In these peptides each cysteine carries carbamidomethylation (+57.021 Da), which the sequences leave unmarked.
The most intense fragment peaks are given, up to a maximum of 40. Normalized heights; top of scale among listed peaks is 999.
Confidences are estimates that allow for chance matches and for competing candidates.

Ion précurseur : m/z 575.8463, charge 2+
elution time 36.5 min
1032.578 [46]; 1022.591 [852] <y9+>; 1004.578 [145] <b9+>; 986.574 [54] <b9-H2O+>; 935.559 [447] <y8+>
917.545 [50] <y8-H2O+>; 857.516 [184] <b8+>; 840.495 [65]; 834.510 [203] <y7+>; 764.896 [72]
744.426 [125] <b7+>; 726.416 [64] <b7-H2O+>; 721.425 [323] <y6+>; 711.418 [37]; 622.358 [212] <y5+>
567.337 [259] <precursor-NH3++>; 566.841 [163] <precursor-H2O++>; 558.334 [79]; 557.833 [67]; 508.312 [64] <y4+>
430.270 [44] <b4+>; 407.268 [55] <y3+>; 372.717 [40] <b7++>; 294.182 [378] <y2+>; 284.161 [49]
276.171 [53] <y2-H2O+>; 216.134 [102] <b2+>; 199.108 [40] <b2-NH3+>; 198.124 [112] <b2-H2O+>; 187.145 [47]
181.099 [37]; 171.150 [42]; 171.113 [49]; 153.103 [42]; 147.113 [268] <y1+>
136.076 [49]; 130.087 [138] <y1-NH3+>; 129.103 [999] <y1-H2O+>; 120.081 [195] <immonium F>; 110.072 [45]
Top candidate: KSTLVNTLFK - 99%
Calculated mass: 1149.6758 Da
Matched intensity: 88%
Protein match: Neuronal-specific septin-3 (SEPTIN3, Q9UH03)
Location: 74-83
Species: Homo sapiens
Neutral mass: 1149.678 Da
Residues the ladder does not order: none

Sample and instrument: The sample analysed here came from Homo sapiens. The fragmentation method was HCD.